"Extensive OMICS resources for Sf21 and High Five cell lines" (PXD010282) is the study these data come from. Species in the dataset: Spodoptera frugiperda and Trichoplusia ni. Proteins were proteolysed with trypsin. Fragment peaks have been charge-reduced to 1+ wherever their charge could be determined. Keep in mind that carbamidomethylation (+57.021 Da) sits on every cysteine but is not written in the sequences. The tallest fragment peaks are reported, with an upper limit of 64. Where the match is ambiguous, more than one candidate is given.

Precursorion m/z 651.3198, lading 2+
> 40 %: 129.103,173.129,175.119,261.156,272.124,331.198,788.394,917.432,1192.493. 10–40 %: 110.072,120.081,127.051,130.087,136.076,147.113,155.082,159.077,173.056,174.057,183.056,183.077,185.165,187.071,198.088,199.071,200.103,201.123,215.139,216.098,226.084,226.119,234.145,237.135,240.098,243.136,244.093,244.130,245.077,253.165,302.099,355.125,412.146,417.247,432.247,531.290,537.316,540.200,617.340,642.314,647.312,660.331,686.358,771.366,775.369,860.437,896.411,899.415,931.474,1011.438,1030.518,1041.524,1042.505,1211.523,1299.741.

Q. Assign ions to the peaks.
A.
  129.10 y(1)-H2O
  130.09 y(1)-NH3
  147.11 y(1)
  173.06 b(2)
  244.13 a(3)
  261.16 y(2)
  272.12 b(3)
  417.25 y(4)
  531.29 y(5)
  642.31 b(6)
  660.33 y(6)
  788.39 y(7)
  899.42 y(8)-H2O
  917.43 y(8)
  1030.52 y(9)

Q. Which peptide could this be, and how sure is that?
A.
* GDVLEQENGVNK	secure

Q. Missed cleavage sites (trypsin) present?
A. It has none.